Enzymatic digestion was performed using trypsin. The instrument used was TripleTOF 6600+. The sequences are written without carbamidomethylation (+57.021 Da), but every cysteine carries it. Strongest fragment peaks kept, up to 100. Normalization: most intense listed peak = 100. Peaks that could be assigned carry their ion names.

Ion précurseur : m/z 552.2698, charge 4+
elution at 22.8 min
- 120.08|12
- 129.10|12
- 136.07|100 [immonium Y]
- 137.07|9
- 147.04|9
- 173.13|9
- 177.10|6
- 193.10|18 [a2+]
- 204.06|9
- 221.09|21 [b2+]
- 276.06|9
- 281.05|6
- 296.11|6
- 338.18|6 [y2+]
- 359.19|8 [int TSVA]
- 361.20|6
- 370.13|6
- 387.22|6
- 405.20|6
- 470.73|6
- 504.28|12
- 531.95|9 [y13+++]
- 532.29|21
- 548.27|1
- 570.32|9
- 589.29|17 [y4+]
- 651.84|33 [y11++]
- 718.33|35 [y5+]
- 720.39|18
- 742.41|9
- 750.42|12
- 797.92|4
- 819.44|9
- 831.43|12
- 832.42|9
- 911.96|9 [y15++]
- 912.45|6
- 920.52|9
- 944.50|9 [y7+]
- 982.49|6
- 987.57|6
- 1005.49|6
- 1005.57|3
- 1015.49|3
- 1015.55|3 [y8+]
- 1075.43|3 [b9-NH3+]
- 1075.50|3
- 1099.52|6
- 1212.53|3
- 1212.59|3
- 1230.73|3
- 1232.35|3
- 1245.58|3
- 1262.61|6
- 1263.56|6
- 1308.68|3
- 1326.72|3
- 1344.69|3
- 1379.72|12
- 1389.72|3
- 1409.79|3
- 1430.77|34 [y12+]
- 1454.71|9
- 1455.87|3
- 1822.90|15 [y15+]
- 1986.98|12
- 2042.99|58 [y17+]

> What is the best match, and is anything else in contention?
YGYNDYKTSVAILEHNYR
Match confidence: 99%

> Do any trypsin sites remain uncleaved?
1; cleavage was missed after K7.